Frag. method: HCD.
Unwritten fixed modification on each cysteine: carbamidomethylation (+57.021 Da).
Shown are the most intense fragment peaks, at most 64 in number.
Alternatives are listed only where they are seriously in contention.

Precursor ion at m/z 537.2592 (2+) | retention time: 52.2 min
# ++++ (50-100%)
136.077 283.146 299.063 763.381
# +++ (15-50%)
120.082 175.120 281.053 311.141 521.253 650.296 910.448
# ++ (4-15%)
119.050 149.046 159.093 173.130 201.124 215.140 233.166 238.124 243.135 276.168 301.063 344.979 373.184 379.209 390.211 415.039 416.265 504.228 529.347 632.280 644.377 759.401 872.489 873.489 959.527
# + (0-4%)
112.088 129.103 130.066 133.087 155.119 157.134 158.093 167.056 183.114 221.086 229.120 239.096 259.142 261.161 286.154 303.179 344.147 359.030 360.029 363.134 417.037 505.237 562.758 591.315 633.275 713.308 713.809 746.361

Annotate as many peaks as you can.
{"immonium R-NH3": 112.088, "immonium F": 120.082, "immonium Y": 136.077, "y(1)-NH3+": 158.093, "y(1)+": 175.120, "int(LE-CO)": 215.140, "int(FL-CO)": 233.166, "int(LE)": 243.135, "y(2)-NH3+": 259.142, "int(FL)": 261.161, "y(2)+": 276.168, "a(2)+": 283.146, "b(2)+": 311.141, "y(3)-NH3+": 373.184, "y(3)+": 390.211, "y(4)-NH3+": 504.228, "y(4)+": 521.253, "y(5)-H2O+": 632.280, "y(5)-NH3+": 633.275, "y(5)+": 650.296, "y(6)-NH3+": 746.361, "y(6)+": 763.381, "y(7)+": 910.448}

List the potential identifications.
YFLEMNTR
Confidence in the match: confident

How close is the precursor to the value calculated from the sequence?
Using the theoretical m/z of 537.2579, one obtains an error of +2.5 ppm.